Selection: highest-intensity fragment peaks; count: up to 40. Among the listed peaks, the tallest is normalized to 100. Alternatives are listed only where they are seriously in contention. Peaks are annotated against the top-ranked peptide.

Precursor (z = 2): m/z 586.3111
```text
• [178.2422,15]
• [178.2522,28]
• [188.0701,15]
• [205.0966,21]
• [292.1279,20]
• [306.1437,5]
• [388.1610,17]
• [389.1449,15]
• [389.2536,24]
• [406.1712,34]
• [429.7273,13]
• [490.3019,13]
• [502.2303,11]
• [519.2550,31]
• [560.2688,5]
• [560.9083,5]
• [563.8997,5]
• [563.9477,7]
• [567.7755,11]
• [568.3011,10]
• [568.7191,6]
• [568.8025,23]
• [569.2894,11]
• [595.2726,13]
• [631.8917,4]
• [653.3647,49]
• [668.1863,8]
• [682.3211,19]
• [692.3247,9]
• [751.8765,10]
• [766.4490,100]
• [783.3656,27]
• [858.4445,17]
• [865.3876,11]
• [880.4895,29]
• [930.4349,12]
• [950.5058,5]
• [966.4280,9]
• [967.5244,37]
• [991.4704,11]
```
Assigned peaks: 205.0966 (y1); 292.1279 (y2); 406.1712 (y3); 519.2550 (y4); 682.3211 (y5); 783.3656 (y6); 930.4349 (y7); 389.2536 (b3); 490.3019 (b4); 653.3647 (b5); 766.4490 (b6); 880.4895 (b7); 967.5244 (b8); 388.1610 (y3-H2O); 389.1449 (y3-NH3); 502.2303 (y4-NH3)
Plausible peptides:
* KIFTYINSW, probability 0.99
Modifications: none | Error: +0.3 ppm | Matched intensity: 64% | Bonds covered: 7 of 8 | Taxon: Homo sapiens | Precursor neutral mass: 1170.608 Da | Order taken from the database: K1-I2

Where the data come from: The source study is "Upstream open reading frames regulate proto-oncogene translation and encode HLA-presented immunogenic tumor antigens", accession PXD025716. Organism: Homo sapiens. Experimental condition: material: CD34-enriched hematopoietic progenitor cells from mobilized blood; clinical group: benign (no hematological malignancy); extract: HLA class I peptides (W6/32 immunoaffinity); method: nano-LC-MS/MS, Orbitrap Fusion Lumos, CID, positive. The peptides were analyzed without enzymatic digestion. The technique used to fragment the peptides was CID.